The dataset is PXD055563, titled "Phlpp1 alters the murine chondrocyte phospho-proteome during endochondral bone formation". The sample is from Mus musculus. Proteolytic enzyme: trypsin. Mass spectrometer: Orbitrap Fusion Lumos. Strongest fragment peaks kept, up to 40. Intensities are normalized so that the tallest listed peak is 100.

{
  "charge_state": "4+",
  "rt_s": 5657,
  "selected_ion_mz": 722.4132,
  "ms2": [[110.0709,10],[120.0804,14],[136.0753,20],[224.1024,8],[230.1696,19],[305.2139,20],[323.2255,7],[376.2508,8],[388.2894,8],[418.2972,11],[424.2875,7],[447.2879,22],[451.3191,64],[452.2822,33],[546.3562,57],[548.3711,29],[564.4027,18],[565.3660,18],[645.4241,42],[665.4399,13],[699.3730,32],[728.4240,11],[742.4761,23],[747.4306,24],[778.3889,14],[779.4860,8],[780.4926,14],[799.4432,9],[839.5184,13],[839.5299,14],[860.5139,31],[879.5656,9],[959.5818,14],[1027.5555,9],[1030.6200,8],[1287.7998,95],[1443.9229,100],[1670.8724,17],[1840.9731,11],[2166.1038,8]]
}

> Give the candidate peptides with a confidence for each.
(+304.21)-INSQLVAQQVAQQYATPPPPK(+304.21) (near certain)

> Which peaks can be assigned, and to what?
451.3191 (y1), 645.4241 (y3), 860.5139 (b5), 548.3711 (y2), 747.4306 (b4), 742.4761 (y4), 305.2139 (intact tag), 136.0753 (Imm-Y), 959.5818 (b6), 839.5299 (y5), 418.2972 (b1), 1030.6200 (b7)